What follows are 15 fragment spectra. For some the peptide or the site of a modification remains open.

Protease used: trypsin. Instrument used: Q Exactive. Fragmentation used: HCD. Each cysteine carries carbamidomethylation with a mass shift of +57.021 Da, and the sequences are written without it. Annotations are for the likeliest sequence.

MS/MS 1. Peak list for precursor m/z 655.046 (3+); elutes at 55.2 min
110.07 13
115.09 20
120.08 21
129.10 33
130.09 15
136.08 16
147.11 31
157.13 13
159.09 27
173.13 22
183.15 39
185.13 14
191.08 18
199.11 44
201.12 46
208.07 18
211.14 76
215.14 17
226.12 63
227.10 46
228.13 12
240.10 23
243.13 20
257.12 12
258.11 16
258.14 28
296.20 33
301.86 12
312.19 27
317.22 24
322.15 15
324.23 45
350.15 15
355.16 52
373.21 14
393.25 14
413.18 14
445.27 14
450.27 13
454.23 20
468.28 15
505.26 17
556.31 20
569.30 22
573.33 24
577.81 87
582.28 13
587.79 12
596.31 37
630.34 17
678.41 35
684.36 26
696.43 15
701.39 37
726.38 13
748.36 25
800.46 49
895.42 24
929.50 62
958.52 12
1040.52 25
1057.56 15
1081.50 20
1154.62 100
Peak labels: [(147.11, "y1 +K"), (317.22, "y3 +GL"), (445.27, "y4 +Q"), (573.33, "y5 +Q"), (701.39, "y6 +Q"), (800.46, "y7 +V"), (929.50, "y8 +E"), (1057.56, "y9 +Q"), (1154.62, "y10 +P"), (577.81, "y10^2"), (201.12, "b2 +LS"), (696.43, "b7"), (129.10, "y1-18"), (130.09, "y1-17"), (556.31, "y5-17"), (684.36, "y6-17"), (1040.52, "y9-17"), (569.30, "y10-17^2"), (296.20, "b3-18"), (468.28, "b5-18"), (678.41, "b7-18"), (173.13, "a2"), (157.13, "int LA-28"), (183.15, "int PL-28"), (185.13, "int LA"), (199.11, "int TP"), (211.14, "int PL"), (226.12, "int PQ"), (228.13, "int VQ"), (240.10, "int QE-18"), (257.12, "int QQ"), (258.11, "int QE"), (312.19, "int TPL"), (324.23, "int PLL"), (355.16, "int PQE"), (373.21, "int SLAT"), (454.23, "int PQEV"), (582.28, "int PQEVQ")]
Peptide candidates:
#1 LSLATPLLPQEVQQQGLK: 99%
Modified residues: none | Residues whose order the peaks leave open: L1-S2, L3-L7, G16-L17

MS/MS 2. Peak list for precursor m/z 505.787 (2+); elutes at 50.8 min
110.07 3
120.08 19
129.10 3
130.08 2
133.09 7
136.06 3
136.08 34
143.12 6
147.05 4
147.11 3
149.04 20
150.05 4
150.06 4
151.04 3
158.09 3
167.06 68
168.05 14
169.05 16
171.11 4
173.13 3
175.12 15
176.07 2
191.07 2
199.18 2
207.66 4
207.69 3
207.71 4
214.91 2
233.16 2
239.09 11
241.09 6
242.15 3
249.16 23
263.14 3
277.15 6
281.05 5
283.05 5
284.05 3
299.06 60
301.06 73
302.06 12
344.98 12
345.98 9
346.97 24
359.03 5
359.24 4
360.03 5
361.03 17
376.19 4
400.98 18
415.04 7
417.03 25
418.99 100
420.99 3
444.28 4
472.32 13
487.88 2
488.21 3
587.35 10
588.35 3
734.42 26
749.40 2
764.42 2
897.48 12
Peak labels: [(175.12, "y1 +R"), (359.24, "y3 +IA"), (472.32, "y4 +L"), (587.35, "y5 +D"), (734.42, "y6 +F"), (897.48, "y7 +Y"), (277.15, "b2 +IY"), (158.09, "y1-17"), (249.16, "a2"), (376.19, "int FDL"), (120.08, "immonium F"), (136.08, "immonium Y")]
Peptide candidates:
#1 IYFDLIAR: 99%
Modified residues: none | Residues whose order the peaks leave open: I6-A7

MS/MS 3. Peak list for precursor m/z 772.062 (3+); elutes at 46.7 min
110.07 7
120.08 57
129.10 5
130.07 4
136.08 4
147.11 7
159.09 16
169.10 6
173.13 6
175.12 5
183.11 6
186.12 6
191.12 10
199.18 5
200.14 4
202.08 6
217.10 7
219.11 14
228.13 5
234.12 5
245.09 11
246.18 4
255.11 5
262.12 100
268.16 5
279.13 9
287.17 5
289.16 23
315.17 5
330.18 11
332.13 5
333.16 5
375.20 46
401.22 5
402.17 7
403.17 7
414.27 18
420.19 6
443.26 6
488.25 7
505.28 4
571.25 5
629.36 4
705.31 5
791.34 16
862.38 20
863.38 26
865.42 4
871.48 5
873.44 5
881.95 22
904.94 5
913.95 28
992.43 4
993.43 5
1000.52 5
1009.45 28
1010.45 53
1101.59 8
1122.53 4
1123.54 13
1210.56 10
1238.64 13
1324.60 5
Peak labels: [(147.11, "y1 +K"), (246.18, "y2 +V"), (414.27, "y4 +PA"), (629.36, "y6 +NT"), (871.48, "y8 +LE"), (1000.52, "y9 +E"), (1101.59, "y10 +T"), (1238.64, "y11 +H"), (865.42, "y16^2"), (913.95, "y17^2 +P"), (262.12, "b2 +FN"), (375.20, "b3 +L"), (129.10, "y1-18"), (881.95, "y17-64^2"), (904.94, "y17-18^2"), (245.09, "b2-17"), (234.12, "a2"), (169.10, "int PA"), (200.14, "int NL-28"), (228.13, "int NL"), (268.16, "int PAV"), (332.13, "int PSM[Oxidation]"), (110.07, "immonium H"), (120.08, "immonium F")]
Peptide candidates:
#1 FNLLPSM[Oxidation]ASVHTELENTPAVK: 99%
Modified residues: oxidation on M7 | Residues whose order the peaks leave open: F1-N2, S6-V10, L14-E15, N16-T17, P18-A19

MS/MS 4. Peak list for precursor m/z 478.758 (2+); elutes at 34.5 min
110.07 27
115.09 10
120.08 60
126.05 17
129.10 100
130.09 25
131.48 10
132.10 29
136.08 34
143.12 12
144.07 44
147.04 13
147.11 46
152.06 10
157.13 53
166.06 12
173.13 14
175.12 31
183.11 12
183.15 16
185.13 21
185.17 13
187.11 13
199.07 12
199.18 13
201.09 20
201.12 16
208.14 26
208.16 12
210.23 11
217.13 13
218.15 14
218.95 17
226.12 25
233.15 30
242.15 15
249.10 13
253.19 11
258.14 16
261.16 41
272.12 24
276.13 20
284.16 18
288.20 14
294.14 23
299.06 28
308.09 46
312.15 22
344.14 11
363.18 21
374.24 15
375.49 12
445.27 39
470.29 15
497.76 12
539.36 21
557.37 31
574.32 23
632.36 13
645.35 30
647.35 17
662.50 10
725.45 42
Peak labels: [(147.11, "y1 +K"), (261.16, "y2 +N"), (374.24, "y3 +I"), (445.27, "y4 +A"), (574.32, "y5 +E"), (645.35, "y6 +A"), (199.07, "b2 +[Gln->pyro-Glu]-QS"), (312.15, "b3 +I"), (129.10, "y1-18"), (130.09, "y1-17"), (294.14, "b3-18"), (284.16, "a3"), (272.12, "int AEA")]
Peptide candidates:
#1 [Gln->pyro-Glu]-QSIAEAINK: 99%
Modified residues: cyclisation to pyroglutamate on the N-terminus | Residues whose order the peaks leave open: Q1-S2

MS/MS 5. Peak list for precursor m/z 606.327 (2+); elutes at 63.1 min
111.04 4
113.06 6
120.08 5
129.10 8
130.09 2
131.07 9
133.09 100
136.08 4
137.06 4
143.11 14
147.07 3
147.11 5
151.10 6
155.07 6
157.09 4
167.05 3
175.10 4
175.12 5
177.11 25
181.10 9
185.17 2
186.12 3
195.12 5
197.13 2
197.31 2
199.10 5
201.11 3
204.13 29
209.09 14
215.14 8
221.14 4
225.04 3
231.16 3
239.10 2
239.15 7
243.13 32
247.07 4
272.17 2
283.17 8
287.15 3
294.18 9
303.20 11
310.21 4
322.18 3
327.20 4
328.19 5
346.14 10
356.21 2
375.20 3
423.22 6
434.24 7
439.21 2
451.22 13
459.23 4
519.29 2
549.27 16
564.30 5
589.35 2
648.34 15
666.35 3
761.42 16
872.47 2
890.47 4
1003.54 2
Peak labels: [(147.11, "y1 +K"), (204.13, "y2 +G"), (303.20, "y3 +V"), (434.24, "y4 +M"), (549.27, "y5 +D"), (648.34, "y6 +V"), (761.42, "y7 +L"), (890.47, "y8 +E"), (1003.54, "y9 +L"), (209.09, "b2 +[Gln->pyro-Glu]-QP"), (322.18, "b3 +L"), (451.22, "b4 +E"), (564.30, "b5 +L"), (129.10, "y1-18"), (130.09, "y1-17"), (186.12, "y2-18"), (181.10, "a2"), (294.18, "a3"), (423.22, "a4"), (328.19, "int LVD"), (346.14, "int VDM"), (356.21, "int LEL"), (459.23, "int LVDM")]
Peptide candidates:
#1 [Gln->pyro-Glu]-QPLELVDMVGK: 90%
Modified residues: cyclisation to pyroglutamate on the N-terminus | Residues whose order the peaks leave open: Q1-P2

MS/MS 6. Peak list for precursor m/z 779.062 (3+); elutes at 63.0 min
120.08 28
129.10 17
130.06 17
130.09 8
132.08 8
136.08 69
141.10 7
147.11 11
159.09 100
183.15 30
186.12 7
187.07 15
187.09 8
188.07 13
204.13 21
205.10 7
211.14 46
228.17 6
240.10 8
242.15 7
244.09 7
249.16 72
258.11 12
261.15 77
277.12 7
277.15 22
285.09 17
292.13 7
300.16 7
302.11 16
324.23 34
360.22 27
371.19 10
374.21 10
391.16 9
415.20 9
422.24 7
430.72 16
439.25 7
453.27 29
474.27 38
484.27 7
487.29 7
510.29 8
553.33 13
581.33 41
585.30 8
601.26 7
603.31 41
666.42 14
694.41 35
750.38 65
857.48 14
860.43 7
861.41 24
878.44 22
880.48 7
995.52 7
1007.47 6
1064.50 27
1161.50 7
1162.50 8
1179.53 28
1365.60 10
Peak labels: [(147.11, "y1 +K"), (204.13, "y2 +G"), (261.15, "y3 +G"), (360.22, "y4 +V"), (474.27, "y5 +N"), (603.31, "y6 +E"), (750.38, "y7 +F"), (878.44, "y8 +Q"), (1007.47, "y9 +E"), (1064.50, "y10 +G"), (1179.53, "y11 +D"), (1365.60, "y12 +W"), (277.15, "b2 +LY"), (374.21, "b3 +P"), (487.29, "b4 +L"), (857.48, "b8"), (129.10, "y1-18"), (130.09, "y1-17"), (186.12, "y2-18"), (585.30, "y6-18"), (860.43, "y8-18"), (861.41, "y8-17"), (430.72, "y8-18^2"), (1161.50, "y11-18"), (1162.50, "y11-17"), (249.16, "a2"), (183.15, "int PL-28"), (187.07, "int EG"), (211.14, "int PL"), (240.10, "int EQ-18"), (242.15, "int GAL"), (244.09, "int EN"), (258.11, "int EQ"), (277.12, "int FE"), (302.11, "int WD"), (324.23, "int PLL"), (371.19, "int LEGA"), (391.16, "int FEN"), (415.20, "int LWD"), (453.27, "int PLLE"), (510.29, "int PLLEG"), (581.33, "int PLLEGA"), (120.08, "immonium F"), (136.08, "immonium Y"), (159.09, "immonium W")]
Peptide candidates:
#1 LYPLLEGALWDGEQFENVGGK: 99%
Modified residues: none | Residues whose order the peaks leave open: L1-Y2, L5-A8

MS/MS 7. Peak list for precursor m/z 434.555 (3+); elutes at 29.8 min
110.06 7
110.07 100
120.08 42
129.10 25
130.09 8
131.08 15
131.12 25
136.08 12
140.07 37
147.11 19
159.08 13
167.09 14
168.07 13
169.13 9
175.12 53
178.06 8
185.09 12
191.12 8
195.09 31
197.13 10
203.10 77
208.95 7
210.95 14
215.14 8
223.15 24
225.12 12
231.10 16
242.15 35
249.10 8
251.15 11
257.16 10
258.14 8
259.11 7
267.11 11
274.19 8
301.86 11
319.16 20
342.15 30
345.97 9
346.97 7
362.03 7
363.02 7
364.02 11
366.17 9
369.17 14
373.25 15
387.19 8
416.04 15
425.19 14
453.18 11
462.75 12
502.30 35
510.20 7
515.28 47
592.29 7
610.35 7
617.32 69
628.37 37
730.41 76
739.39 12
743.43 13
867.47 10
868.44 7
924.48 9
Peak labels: [(175.12, "y1 +R"), (274.19, "y2 +V"), (373.25, "y3 +V"), (502.30, "y4 +E"), (617.32, "y5 +D"), (730.41, "y6 +I"), (867.47, "y7 +H"), (924.48, "y8 +G"), (462.75, "y8^2"), (231.10, "b2 +TE"), (257.16, "y2-17"), (592.29, "y10-17^2"), (203.10, "a2"), (167.09, "int GH-28"), (195.09, "int GH"), (223.15, "int HI-28"), (251.15, "int HI"), (342.15, "int FGH"), (366.17, "int HID"), (110.07, "immonium H"), (120.08, "immonium F")]
Peptide candidates:
#1 TEFGHIDEVVR: 99%
Modified residues: none | Residues whose order the peaks leave open: T1-E2

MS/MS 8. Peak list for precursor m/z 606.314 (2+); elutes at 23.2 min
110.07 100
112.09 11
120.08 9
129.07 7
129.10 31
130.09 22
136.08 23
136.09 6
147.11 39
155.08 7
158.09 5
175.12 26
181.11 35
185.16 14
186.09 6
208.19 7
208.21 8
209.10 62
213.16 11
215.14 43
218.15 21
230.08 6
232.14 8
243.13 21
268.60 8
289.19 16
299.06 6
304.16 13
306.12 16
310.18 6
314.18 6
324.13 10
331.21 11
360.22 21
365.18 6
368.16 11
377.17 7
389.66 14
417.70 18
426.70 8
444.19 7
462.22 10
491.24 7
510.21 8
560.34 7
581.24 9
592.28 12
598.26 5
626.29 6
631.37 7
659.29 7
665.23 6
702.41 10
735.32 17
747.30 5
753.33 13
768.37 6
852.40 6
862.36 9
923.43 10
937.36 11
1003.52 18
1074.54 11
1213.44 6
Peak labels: [(147.11, "y1 +K"), (218.15, "y2 +A"), (289.19, "y3 +A"), (360.22, "y4 +A"), (560.34, "y6 +TV"), (631.37, "y7 +A"), (702.41, "y8 +A"), (1003.52, "y10 +DW"), (1074.54, "y11 +A"), (209.10, "b2 +HA"), (324.13, "b3 +D"), (510.21, "b4 +W"), (581.24, "b5 +A"), (753.33, "b7 +AT"), (377.17, "b7^2"), (852.40, "b8 +V"), (426.70, "b8^2"), (923.43, "b9 +A"), (462.22, "b9^2"), (129.10, "y1-18"), (130.09, "y1-17"), (306.12, "b3-18"), (735.32, "b7-18"), (368.16, "b7-18^2"), (417.70, "b8-18^2"), (181.11, "a2"), (444.19, "int ADWA"), (110.07, "immonium H")]
Peptide candidates:
#1 HADWAATVAAAK: 99%
Modified residues: none | Residues whose order the peaks leave open: none

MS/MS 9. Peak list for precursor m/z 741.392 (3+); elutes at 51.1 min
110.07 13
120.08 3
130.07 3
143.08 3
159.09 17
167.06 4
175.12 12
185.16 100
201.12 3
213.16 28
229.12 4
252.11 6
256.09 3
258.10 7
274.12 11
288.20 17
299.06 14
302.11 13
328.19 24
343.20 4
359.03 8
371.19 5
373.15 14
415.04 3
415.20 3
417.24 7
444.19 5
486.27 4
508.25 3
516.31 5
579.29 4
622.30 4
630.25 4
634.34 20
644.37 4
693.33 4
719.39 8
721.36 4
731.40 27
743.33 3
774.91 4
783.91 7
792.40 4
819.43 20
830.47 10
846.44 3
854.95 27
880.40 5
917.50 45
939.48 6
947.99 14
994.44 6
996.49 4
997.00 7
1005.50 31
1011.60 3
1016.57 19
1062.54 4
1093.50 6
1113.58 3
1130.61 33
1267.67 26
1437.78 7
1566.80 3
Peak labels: [(175.12, "y1 +R"), (288.20, "y2 +L"), (417.24, "y3 +E"), (516.31, "y4 +V"), (644.37, "y5 +Q"), (731.40, "y6 +S"), (830.47, "y7 +V"), (917.50, "y8 +S"), (1016.57, "y9 +V"), (1130.61, "y10 +N"), (1267.67, "y11 +H"), (634.34, "y11^2"), (1437.78, "y13 +GL"), (719.39, "y13^2"), (783.91, "y14^2 +E"), (819.43, "y15^2 +A"), (854.95, "y16^2 +A"), (947.99, "y17^2 +W"), (1005.50, "y18^2 +D"), (213.16, "b2 +VI"), (328.19, "b3 +D"), (1113.58, "y10-17"), (774.91, "y14-18^2"), (846.44, "y16-17^2"), (939.48, "y17-17^2"), (996.49, "y18-18^2"), (997.00, "y18-17^2"), (185.16, "a2"), (143.08, "int AA"), (201.12, "int ID-28"), (229.12, "int ID"), (252.11, "int HN"), (274.12, "int DW-28"), (302.11, "int DW"), (371.19, "int AEGL"), (373.15, "int DWA"), (415.20, "int IDW"), (444.19, "int DWAA"), (110.07, "immonium H"), (159.09, "immonium W")]
Peptide candidates:
#1 VIDWAAEGLHNVSVSQVELR: 99%
Modified residues: none | Residues whose order the peaks leave open: V1-I2, G8-L9

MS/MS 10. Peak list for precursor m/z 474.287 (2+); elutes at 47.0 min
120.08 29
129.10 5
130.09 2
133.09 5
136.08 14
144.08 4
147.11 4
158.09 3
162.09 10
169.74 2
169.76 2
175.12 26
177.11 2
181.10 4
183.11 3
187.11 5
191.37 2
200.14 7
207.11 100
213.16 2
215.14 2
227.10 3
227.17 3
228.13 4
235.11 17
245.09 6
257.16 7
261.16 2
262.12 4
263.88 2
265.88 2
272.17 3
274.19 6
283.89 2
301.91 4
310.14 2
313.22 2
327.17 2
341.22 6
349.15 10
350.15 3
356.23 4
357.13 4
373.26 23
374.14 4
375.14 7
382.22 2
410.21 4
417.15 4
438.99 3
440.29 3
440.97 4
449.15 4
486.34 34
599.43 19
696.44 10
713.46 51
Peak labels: [(175.12, "y1 +R"), (274.19, "y2 +V"), (373.26, "y3 +V"), (486.34, "y4 +L"), (599.43, "y5 +L"), (713.46, "y6 +N"), (235.11, "b2 +SF"), (349.15, "b3 +N"), (158.09, "y1-17"), (257.16, "y2-17"), (356.23, "y3-17"), (696.44, "y6-17"), (207.11, "a2"), (200.14, "int NL-28"), (213.16, "int LV"), (227.17, "int LL"), (228.13, "int NL"), (262.12, "int FN"), (341.22, "int NLL"), (440.29, "int NLLV"), (120.08, "immonium F")]
Peptide candidates:
#1 SFNLLVVR: 99%
Modified residues: none | Residues whose order the peaks leave open: S1-F2

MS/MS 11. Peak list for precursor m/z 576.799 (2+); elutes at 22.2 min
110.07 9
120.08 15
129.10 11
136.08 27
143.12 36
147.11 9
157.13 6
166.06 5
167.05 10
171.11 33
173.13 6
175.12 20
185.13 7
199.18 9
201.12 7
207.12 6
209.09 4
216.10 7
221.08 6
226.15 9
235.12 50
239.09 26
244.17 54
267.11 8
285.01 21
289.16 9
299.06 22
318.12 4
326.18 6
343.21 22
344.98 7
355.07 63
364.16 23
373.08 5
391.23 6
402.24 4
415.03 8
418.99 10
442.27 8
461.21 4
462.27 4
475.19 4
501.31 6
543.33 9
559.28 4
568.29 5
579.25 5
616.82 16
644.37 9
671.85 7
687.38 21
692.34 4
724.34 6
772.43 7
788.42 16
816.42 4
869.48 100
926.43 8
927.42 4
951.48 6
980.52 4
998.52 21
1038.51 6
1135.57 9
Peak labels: [(175.12, "y1 +R"), (724.34, "y6"), (926.43, "y8 +TT"), (199.18, "a2"), (568.29, "parent-17^2"), (136.08, "immonium Y")]
Peptide candidates:
#1 LLTTAEGEYR: 55%
#2 LAKDMGFDVR isolated at M+1: 5%
#3 something unlisted: 40%

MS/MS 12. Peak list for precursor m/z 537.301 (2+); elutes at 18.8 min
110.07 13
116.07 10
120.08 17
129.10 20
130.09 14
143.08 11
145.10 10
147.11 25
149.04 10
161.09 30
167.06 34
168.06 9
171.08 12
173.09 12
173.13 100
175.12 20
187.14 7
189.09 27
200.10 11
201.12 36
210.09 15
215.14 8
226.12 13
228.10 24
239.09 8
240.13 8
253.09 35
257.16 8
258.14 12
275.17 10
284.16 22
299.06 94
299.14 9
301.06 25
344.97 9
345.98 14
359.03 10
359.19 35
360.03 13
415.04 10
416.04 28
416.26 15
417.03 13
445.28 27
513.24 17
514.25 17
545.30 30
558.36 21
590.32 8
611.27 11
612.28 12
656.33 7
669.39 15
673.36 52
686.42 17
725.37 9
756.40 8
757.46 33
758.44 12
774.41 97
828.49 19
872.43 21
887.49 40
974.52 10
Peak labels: [(147.11, "y1 +K"), (275.17, "y2 +Q"), (445.28, "y4 +GL"), (558.36, "y5 +I"), (686.42, "y6 +Q"), (757.46, "y7 +A"), (828.49, "y8 +A"), (129.10, "y1-18"), (130.09, "y1-17"), (257.16, "y2-18"), (258.14, "y2-17"), (669.39, "y6-17"), (228.10, "b3-18"), (299.14, "b4-18")]
Peptide candidates:
#1 GSTAAQIGLQK: 99%
Modified residues: none | Residues whose order the peaks leave open: G1-T3, G8-L9

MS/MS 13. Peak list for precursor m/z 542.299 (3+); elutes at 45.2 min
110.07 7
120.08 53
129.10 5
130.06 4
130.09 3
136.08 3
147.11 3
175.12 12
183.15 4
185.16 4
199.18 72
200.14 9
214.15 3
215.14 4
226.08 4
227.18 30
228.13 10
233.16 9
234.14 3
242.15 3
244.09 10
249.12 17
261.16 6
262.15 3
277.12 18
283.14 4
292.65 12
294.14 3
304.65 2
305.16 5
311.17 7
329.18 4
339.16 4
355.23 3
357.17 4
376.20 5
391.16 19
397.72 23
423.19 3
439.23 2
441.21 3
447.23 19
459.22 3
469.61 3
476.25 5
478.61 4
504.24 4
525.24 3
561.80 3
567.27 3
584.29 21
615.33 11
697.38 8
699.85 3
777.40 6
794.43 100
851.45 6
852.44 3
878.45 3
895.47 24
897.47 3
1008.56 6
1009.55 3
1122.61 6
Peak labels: [(175.12, "y1 +R"), (262.15, "y2 +S"), (376.20, "y3 +N"), (447.23, "y4 +A"), (584.29, "y5 +H"), (292.65, "y5^2"), (697.38, "y6 +L"), (794.43, "y7 +P"), (397.72, "y7^2"), (895.47, "y8 +T"), (1008.56, "y9 +L"), (1122.61, "y10 +N"), (561.80, "y10^2"), (699.85, "y12^2 +FE"), (227.18, "b2 +IL"), (567.27, "y5-17"), (777.40, "y7-17"), (878.45, "y8-17"), (439.23, "y8-18^2"), (199.18, "a2"), (200.14, "int NL-28"), (215.14, "int LT"), (226.08, "int EN-18"), (228.13, "int NL"), (233.16, "int LF-28"), (244.09, "int EN"), (249.12, "int FE-28"), (261.16, "int LF"), (277.12, "int FE"), (311.17, "int NLT-18"), (329.18, "int NLT"), (339.16, "int ENL-18"), (357.17, "int ENL"), (391.16, "int FEN"), (504.24, "int LFEN"), (110.07, "immonium H"), (120.08, "immonium F")]
Peptide candidates:
#1 ILFENLTPLHANSR: 99%
Modified residues: none | Residues whose order the peaks leave open: F3-E4

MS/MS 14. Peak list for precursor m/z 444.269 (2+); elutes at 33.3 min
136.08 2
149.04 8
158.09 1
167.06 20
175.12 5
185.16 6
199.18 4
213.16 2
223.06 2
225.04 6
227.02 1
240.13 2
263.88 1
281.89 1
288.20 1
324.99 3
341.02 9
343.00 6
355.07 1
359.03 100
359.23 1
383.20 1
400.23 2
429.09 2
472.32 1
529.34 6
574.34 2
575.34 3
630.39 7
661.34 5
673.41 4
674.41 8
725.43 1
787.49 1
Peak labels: [(175.12, "y1 +R"), (288.20, "y2 +L"), (472.32, "y4 +LA"), (529.34, "y5 +G"), (630.39, "y6 +T"), (158.09, "y1-17"), (240.13, "b3-18")]
Peptide candidates:
#1 GSLTGLALR: 90%
Modified residues: none | Residues whose order the peaks leave open: G1-L3, L6-A7

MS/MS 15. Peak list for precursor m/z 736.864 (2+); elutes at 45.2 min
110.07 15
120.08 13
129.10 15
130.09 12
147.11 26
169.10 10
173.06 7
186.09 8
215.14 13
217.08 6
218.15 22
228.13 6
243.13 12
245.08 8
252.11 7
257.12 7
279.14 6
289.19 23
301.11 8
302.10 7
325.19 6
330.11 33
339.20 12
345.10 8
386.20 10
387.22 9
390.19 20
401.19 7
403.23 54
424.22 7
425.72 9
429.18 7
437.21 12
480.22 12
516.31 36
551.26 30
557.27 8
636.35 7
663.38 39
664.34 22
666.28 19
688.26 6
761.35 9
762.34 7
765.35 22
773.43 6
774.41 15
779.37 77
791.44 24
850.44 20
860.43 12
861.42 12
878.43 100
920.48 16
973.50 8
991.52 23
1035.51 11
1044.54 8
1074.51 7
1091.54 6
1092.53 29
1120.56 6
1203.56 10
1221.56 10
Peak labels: [(147.11, "y1 +K"), (218.15, "y2 +A"), (289.19, "y3 +A"), (973.50, "y9"), (1044.54, "y10 +A"), (330.11, "b3 +[Gln->pyro-Glu]-QAM[Oxidation]"), (429.18, "b4 +V"), (129.10, "y1-18"), (130.09, "y1-17"), (401.19, "a4"), (110.07, "immonium H"), (120.08, "immonium F")]
Peptide candidates:
#1 [Gln->pyro-Glu]-QAM[Oxidation]VADVFHSVAAK: 90%
Modified residues: cyclisation to pyroglutamate on the N-terminus and oxidation on M3 | Residues whose order the peaks leave open: Q1-M3, D6-V11